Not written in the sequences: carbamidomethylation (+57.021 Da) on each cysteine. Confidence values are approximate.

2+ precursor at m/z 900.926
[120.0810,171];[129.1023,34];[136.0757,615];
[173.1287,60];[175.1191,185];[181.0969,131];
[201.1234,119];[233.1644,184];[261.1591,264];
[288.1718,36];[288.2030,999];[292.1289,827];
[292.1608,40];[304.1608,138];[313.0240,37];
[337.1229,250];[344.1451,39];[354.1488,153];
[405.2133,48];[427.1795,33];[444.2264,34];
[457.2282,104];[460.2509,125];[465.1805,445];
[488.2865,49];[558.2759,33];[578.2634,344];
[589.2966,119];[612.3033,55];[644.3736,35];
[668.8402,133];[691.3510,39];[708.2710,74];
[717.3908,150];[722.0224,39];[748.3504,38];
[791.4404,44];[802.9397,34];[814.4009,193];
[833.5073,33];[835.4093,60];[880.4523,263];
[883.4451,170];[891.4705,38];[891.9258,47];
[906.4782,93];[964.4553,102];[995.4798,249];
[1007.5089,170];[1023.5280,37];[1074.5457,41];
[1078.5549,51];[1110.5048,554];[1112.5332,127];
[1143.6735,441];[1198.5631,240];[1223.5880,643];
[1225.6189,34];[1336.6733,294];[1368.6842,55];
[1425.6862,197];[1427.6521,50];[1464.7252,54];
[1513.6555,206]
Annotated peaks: immonium Y 136.0757, y1 175.1191, y2 288.2030, internal YQ 292.1289, b2 337.1229, internal LDD 344.1451, internal YQL 405.2133, internal LLDD 457.2282, y4 460.2509, b3 465.1805, b4 578.2634, y5 589.2966, y10++ 612.3033, y11++ 668.8402, b5 691.3510, y6 717.3908, y13++ 814.4009, y7 880.4523, prec-H2O++ 891.9258, y8 995.4798, y9 1110.5048, y10 1223.5880, y11 1336.6733, y12 1464.7252, b12 1513.6555
Leading candidate: (ac)-MYQLLDDYKEGDLR
Match confidence: 99%
Could also be: n/a
Modified residues: acetylation on the N-terminus; Theoretical neutral mass: 1799.8400 Da; Intensity explained: 65%; Precursor neutral mass: 1799.837 Da

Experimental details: The specimen is from Homo sapiens. Fragment ions were generated by HCD.